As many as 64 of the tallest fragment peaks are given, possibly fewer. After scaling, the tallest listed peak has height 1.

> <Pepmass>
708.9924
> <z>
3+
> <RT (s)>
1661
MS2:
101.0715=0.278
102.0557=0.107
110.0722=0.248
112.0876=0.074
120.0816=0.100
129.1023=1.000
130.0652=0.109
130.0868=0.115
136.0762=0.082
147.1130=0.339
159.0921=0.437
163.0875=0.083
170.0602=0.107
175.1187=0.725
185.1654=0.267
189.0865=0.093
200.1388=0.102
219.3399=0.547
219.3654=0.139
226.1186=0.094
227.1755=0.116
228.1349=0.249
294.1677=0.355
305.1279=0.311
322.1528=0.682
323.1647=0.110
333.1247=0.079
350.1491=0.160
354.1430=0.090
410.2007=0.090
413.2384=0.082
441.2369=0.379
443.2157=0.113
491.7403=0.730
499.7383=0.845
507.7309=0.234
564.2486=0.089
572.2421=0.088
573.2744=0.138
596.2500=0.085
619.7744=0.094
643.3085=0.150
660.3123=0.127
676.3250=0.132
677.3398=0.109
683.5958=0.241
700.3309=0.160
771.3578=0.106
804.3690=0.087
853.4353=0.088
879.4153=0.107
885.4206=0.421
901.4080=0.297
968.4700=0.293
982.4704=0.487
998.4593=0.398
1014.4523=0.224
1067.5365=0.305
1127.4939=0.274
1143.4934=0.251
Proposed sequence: EAQKWNQPWLEFDMM(ox)R
Assignment confidence: medium
Runners-up: EAQKWNQPWLEFDM(ox)MR, very low
Positional isomers that this scan does not fully resolve.
Taxon: Homo sapiens
Observed mass: 2123.955 Da
Ion assignments for the leading candidate: imm. Q (101.0715), a1 (102.0557), imm. R-NH3 (112.0876), imm. F (120.0816), imm. W (159.0921), y1 (175.1187), y2-NH3 (305.1279), y2 (322.1528), b7++ (443.2157), b8++ (491.7403), y8++ (572.2421), b7 (885.4206), b8 (982.4704), y15++ (998.4593), y8 (1143.4934)

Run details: The sample originates from Homo sapiens. Recorded for this sample: material: HDL from plasma; clinical group: hemodialysis, non-diabetic. Enzyme: trypsin. Which instrument? Q Exactive.